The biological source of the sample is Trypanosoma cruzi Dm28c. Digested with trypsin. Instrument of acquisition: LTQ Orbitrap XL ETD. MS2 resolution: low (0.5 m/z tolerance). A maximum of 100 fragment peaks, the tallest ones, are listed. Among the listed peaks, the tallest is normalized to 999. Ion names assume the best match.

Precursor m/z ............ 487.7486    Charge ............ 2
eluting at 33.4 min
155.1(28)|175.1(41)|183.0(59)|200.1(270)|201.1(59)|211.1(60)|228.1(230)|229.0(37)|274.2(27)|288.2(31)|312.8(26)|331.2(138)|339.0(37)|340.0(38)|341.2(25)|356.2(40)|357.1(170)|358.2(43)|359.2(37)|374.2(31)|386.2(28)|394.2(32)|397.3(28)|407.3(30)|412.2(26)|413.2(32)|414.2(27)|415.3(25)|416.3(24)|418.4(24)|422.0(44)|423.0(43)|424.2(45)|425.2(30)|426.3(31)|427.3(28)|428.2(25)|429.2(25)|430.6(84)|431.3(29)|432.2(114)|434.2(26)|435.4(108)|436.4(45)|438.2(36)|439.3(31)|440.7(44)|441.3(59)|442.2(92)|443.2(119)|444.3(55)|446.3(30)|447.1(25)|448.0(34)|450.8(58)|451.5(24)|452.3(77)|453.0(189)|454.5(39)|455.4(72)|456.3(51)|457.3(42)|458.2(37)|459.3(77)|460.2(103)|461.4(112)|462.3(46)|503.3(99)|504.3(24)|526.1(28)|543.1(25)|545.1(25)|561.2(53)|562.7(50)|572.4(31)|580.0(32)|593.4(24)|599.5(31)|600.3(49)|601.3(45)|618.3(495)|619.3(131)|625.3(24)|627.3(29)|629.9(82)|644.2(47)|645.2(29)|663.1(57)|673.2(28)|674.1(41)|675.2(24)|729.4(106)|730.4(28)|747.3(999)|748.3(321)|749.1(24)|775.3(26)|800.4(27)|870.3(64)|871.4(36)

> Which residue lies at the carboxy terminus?
Arginine, R.

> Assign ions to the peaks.
175.1 y1 | 200.1 a2 | 211.1 b2-NH3 | 228.1 b2 | 274.2 y2 | 331.2 y3 | 357.1 b3 | 358.2 b3 M+1 | 430.6 y8++ | 432.2 y4 | 503.3 y5 | 504.3 y5 M+1 | 526.1 b5-NH3 | 543.1 b5 | 618.3 y6 | 619.3 y6 M+1 | 644.2 b6 | 729.4 y7-H2O | 747.3 y7 | 748.3 y7 M+1 | 800.4 b8

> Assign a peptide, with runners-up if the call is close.
NLEDATGVR
Conf.: secure, 99%

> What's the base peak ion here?
That peak, m/z 747.3, is y7: the last 7 residues (EDATGVR), charge 1+.

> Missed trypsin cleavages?
It has none.